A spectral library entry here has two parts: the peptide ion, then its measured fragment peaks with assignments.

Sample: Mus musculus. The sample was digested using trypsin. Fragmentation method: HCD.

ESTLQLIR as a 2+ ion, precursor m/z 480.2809
  [126.055]=7
  [129.102]=7
  [132.772]=4
  [136.076]=5
  [143.118]=6
  [147.112]=9
  [148.045]=9
  [148.065]=40
  [148.085]=8
  [151.489]=4
  [151.522]=5
  [152.303]=4
  [158.093]=6 (y1-NH3)
  [159.374]=4
  [169.133]=4
  [171.076]=16
  [173.428]=10
  [173.446]=22
  [175.119]=37 (y1)
  [178.005]=5
  [181.061]=7
  [187.144]=13
  [189.086]=13 (a2)
  [193.210]=4
  [197.130]=5
  [199.071]=16 (b2-H2O)
  [199.180]=7
  [240.887]=5
  [242.150]=18 (LQ internal)
  [254.112]=8
  [257.946]=5
  [271.176]=8 (y2-NH3)
  [282.107]=8
  [288.205]=24 (y2)
  [294.167]=6
  [300.118]=11 (b3-H2O)
  [328.112]=6
  [349.189]=8
  [355.235]=8 (LQL internal)
  [367.195]=6
  [372.364]=5
  [385.208]=8
  [401.287]=51 (y3)
  [511.334]=15 (y4-H2O)
  [512.322]=30 (y4-NH3)
  [529.346]=100 (y4)
  [587.394]=9
  [614.430]=9
  [642.430]=43 (y5)
  [686.452]=7
  [743.481]=32 (y6)
  [830.524]=9 (y7)
  [831.514]=6
Estimated confidence: 99%

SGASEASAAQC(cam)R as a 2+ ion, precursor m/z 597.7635
  [128.059]=10
  [129.358]=9
  [145.061]=17 (b2)
  [163.361]=10
  [173.438]=100
  [244.165]=16
  [328.833]=13
  [463.201]=13 (y3)
  [534.246]=27 (y4)
  [692.308]=54 (y6)
  [763.349]=69 (y7)
  [893.383]=20
  [928.392]=16
  [979.427]=40 (y9)
Estimated confidence: 99%

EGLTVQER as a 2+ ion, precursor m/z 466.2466
  [121.402]=2
  [127.520]=2
  [129.102]=3
  [136.076]=7
  [141.065]=2
  [143.118]=3
  [158.092]=5 (y1-NH3)
  [169.061]=13 (b2-H2O)
  [173.128]=11 (TV-CO internal)
  [173.432]=15
  [173.451]=3
  [175.119]=27 (y1)
  [187.071]=11 (b2)
  [187.144]=4 (LT-CO internal)
  [201.123]=4 (TV internal)
  [215.138]=8 (LT internal)
  [249.161]=3
  [254.151]=9
  [258.106]=3
  [282.147]=4 (b3-H2O)
  [286.148]=3 (y2-H2O)
  [287.135]=4 (y2-NH3)
  [304.162]=11 (y2)
  [305.329]=3
  [365.182]=28
  [380.158]=4
  [383.192]=21 (b4-H2O)
  [397.182]=5
  [398.165]=3
  [411.604]=3
  [414.212]=10 (y3-H2O)
  [415.194]=10 (y3-NH3)
  [432.221]=72 (y3)
  [436.257]=9
  [436.822]=3
  [514.263]=4 (y4-NH3)
  [531.290]=64 (y4)
  [588.309]=6
  [614.326]=5 (y5-H2O)
  [615.314]=5 (y5-NH3)
  [632.338]=100 (y5)
  [727.409]=4 (y6-H2O)
  [745.425]=14 (y6)
  [793.406]=11
  [802.431]=12
Estimated confidence: 99%